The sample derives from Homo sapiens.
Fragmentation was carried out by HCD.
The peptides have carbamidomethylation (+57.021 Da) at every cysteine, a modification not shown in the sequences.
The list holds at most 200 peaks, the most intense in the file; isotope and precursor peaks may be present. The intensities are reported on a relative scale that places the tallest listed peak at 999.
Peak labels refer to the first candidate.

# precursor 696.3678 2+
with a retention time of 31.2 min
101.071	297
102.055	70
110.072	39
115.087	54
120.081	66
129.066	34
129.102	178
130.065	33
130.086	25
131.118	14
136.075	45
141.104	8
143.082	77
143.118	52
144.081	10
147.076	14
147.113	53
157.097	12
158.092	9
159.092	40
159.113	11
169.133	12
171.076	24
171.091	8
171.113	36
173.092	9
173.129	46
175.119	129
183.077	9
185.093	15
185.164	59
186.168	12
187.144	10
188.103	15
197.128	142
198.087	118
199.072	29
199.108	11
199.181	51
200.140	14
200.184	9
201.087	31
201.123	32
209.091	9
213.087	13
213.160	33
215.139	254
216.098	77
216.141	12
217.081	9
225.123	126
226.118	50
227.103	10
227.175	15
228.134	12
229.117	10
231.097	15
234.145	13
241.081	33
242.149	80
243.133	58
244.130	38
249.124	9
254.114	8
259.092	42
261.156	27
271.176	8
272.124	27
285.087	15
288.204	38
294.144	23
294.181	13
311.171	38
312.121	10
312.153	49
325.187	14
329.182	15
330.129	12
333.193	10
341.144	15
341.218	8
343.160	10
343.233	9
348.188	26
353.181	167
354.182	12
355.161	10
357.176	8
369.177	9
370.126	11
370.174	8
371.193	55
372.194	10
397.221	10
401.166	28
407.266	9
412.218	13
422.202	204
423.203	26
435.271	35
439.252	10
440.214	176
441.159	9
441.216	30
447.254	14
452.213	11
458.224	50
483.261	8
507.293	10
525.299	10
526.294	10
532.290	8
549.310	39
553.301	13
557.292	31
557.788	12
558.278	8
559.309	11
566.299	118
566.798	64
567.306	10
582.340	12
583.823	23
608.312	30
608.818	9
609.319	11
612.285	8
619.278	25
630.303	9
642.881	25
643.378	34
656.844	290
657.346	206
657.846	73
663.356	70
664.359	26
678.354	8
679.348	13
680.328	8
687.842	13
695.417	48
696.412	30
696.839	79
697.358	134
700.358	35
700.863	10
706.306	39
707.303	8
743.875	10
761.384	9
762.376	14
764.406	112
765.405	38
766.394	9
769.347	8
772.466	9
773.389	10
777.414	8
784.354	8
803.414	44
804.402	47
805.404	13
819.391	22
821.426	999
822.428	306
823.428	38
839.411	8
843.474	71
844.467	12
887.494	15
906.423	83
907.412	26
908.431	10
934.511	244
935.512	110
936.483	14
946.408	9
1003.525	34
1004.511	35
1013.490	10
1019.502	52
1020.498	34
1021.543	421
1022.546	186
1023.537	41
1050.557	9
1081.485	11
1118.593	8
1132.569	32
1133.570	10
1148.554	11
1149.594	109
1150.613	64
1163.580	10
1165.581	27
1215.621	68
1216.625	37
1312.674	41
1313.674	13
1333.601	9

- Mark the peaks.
  - 175.119: y1
- 288.204: y2
- 435.271: y3
- 549.310: y4
- 663.356: y5
- 764.406: y6
- 821.426: y7
- 934.511: y8
- 1021.543: y9
- 1149.594: y10
- 243.133: b2
- 371.193: b3
- 458.224: b4
- 158.092: y1-NH3
- 271.176: y2-NH3
- 532.290: y4-NH3
- 803.414: y7-H2O
- 804.402: y7-NH3
- 1003.525: y9-H2O
- 1004.511: y9-NH3
- 1132.569: y10-NH3
- 566.299: y10-H2O^2
- 225.123: b2-H2O
- 353.181: b3-H2O
- 440.214: b4-H2O
- 553.301: b5-H2O
- 102.055: a1
- 215.139: a2
- 143.118: IG-CO internal
- 171.113: IG internal
- 173.129: SI-CO internal
- 188.103: QS-CO internal
- 198.087: QS-H2O internal
- 201.123: SI internal
- 216.098: QS internal
- 242.149: LQ internal
- 311.171: LQS-H2O internal
- 329.182: LQS internal
- 101.071: immonium Q
- 120.081: immonium F
- 216.141: a2 13C
- 354.182: b3-H2O 13C
- 372.194: b3 13C
- 441.216: b4-H2O 13C
- 566.798: y10-H2O^2 13C
- 664.359: y5 13C
- 765.405: y6 13C
- 805.404: y7-NH3 13C
- 822.428: y7 13C
- 823.428: y7 13C2
- 935.512: y8 13C
- 1022.546: y9 13C
- 1133.570: y10-NH3 13C

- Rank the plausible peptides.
  ELQSIGTNNFLR
Estimated confidence: near certain

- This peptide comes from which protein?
  Mitochondrial proton/calcium exchanger protein (LETM1, O95202), residues 334 to 345.

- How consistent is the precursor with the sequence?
  Calculated m/z: 696.3675; error: +0.4 ppm.

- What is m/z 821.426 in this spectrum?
  m/z 821.426 is labelled y7, which refers to the last 7 residues (GTNNFLR), charge 1+.

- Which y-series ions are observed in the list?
  y1, y2, y3, y4, y5, y6, y7, y8, y9 and y10.